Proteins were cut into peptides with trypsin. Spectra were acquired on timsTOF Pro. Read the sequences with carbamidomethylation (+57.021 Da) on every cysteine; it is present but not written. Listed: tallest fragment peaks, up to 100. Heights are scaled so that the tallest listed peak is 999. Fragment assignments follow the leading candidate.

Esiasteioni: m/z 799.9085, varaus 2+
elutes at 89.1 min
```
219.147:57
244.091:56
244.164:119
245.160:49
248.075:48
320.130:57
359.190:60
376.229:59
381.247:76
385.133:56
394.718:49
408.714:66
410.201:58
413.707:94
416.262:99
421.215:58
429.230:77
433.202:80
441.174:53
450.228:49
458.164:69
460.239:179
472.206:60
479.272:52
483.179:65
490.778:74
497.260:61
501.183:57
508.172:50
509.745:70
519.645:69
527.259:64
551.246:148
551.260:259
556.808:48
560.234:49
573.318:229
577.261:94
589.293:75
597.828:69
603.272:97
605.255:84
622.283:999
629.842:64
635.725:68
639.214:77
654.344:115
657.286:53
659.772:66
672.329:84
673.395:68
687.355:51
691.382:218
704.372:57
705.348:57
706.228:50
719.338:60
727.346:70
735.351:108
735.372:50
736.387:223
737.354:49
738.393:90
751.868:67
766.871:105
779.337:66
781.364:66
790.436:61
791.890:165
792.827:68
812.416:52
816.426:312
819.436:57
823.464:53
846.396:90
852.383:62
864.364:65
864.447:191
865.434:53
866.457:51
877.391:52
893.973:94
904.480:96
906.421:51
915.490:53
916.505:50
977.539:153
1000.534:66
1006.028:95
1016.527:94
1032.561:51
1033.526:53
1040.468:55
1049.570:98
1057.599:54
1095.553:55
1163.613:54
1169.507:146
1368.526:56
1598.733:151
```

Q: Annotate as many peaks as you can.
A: {"y2 +PK": 244.164, "y3 +D": 359.190, "y4 +T": 460.239, "y5 +L": 573.318, "y6 +Y": 736.387, "y7 +Q": 864.447, "y8 +L": 977.539, "b5": 551.246, "b6 +A": 622.283, "b7 +L": 735.372, "y12-17(2+)": 687.355, "b6-17": 605.255, "b8-17": 846.396}

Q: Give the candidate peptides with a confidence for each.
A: (pyro)-QPVENALQYLTDPK
How sure: almost certain
Competing matches: none

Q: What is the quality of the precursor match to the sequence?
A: From the calculated m/z, 799.9067, an error of +2.3 ppm follows.

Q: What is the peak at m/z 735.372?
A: Ion b7 is the peak at m/z 735.372: the first 7 residues (QPVENAL), charge 1+.

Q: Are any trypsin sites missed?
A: Zero missed sites.